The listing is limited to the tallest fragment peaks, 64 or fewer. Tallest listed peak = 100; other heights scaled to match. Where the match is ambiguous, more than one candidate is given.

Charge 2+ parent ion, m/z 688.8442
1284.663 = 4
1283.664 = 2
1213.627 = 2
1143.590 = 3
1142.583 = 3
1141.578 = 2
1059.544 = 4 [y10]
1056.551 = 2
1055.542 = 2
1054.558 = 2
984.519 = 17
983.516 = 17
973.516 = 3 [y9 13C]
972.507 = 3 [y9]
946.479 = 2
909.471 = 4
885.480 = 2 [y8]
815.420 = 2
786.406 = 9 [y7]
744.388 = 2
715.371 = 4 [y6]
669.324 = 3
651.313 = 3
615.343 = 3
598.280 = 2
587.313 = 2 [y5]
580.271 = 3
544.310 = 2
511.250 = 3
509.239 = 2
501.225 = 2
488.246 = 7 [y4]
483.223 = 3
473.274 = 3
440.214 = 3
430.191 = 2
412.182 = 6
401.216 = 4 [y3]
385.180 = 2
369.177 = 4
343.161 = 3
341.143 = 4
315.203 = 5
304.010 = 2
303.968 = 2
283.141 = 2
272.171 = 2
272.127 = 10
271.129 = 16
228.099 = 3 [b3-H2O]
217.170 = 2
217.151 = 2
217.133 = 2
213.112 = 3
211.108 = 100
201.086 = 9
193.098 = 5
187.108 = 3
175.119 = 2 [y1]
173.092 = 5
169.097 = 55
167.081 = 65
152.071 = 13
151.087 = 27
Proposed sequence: ASSASSVAQVSPER via the M+1 peak, probability 90%
Modifications: none
Chemical formula: C55H94N18O23
Theoretical neutral mass: 1374.6739 Da
Share of listed intensity explained: 9%
Bond coverage: 9 of 13
Residues whose order the peaks leave open: A1-A4, P12-E13

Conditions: Sample origin: Bos taurus. Sample conditions: material: hypothalamic arcuate nucleus. Peptides were produced with trypsin as the protease. The mass spectrometer used was Q Exactive HF, with HCD as the fragmentation method.